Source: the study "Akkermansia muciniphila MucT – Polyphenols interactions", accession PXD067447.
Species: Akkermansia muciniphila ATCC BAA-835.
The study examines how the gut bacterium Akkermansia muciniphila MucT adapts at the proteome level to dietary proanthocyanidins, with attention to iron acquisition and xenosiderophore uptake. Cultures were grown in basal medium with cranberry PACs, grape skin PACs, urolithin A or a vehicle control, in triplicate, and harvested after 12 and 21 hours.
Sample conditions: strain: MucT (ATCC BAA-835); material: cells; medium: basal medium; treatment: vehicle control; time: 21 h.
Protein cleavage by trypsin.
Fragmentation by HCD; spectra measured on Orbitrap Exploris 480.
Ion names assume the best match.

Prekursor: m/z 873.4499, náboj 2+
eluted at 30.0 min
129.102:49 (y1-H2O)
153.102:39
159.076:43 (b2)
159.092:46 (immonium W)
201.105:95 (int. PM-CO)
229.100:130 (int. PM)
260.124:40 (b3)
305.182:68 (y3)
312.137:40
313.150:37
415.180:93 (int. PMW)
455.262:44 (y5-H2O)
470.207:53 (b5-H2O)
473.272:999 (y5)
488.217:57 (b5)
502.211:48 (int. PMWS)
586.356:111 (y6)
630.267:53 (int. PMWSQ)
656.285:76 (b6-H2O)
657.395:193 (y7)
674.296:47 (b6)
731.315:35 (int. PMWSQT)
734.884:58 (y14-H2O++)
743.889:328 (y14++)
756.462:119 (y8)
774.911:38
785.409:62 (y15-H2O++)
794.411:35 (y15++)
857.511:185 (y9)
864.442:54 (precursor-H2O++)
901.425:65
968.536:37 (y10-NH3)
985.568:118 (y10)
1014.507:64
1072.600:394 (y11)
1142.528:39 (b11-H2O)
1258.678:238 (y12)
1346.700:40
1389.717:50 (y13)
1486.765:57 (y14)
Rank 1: TGTPMWSQTVAIPASAK
P(correct): 99%
Modified residues: none
Formula: C77H124N20O24S
Calculated monoisotopic mass: 1744.8818 Da
Precursor error: +2.0 ppm
Cleavages seen: 12 of 16
Protein: Molecular chaperone (Amuc_1789, B2UMQ1)
Residues: 139-155
Species: Akkermansia muciniphila
Observed mass: 1744.885 Da